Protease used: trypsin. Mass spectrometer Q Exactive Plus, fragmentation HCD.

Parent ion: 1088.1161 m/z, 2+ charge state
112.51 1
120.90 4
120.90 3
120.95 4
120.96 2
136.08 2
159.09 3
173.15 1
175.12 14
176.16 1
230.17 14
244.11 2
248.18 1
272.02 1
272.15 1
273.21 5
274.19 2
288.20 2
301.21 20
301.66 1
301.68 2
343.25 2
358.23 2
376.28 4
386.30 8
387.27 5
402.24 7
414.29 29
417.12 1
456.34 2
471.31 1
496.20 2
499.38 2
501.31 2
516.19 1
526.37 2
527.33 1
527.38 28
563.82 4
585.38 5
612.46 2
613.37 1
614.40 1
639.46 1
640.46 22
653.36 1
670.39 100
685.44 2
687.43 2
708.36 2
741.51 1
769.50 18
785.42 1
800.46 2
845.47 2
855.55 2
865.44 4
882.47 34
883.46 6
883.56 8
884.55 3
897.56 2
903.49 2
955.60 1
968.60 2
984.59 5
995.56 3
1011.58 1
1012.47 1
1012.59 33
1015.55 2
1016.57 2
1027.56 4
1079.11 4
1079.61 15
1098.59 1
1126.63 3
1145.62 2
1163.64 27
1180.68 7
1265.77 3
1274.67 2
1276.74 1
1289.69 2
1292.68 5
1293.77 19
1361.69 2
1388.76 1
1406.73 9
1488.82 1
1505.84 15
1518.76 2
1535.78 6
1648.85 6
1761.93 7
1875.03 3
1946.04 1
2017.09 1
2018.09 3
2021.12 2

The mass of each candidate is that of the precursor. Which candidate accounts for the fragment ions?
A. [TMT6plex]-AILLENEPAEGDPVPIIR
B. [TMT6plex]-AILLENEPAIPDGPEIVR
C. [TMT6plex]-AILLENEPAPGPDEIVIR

B

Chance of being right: 0.99
Peaks accounted for: 175.12: y1; 274.19: y2; 387.27: y3; 613.37: y5; 670.39: y6; 785.42: y7; 882.47: y8; 995.56: y9; 1163.64: y11; 1292.68: y12; 1406.73: y13; 1535.78: y14; 1648.85: y15; 1761.93: y16; 1875.03: y17; 301.21: b1; 414.29: b2; 527.38: b3; 640.46: b4; 769.50: b5; 1012.59: b7; 1180.68: b9; 1293.77: b10; 1505.84: b12; 653.36: y6-NH3; 865.44: y8-NH3; 1274.67: y12-H2O; 1276.74: b10-NH3; 1488.82: b12-NH3; 273.21: a1; 386.30: a2; 499.38: a3; 612.46: a4; 741.51: a5; 984.59: a7; 1265.77: a10; 1079.11: parent-H2O 2+; 1079.61: parent-NH3 2+; 496.20: internal PDGPE; 230.17: tag ion
Looks chimeric with: [TMT6plex]-LIEPSSGNVYVDGEDVAQM[Oxidation]SQDALVNLR, charge 3, m/z 1088.88; its peaks: 288.20: y2; 402.24: y3; 456.34: b2; 501.31: y4; 585.38: b3; 614.40: y5; 685.44: y6; 800.46: y7; 1015.55: y9; 1027.56: b8; 1126.63: b9; 1289.69: b10; 1361.69: y12; 1388.76: b11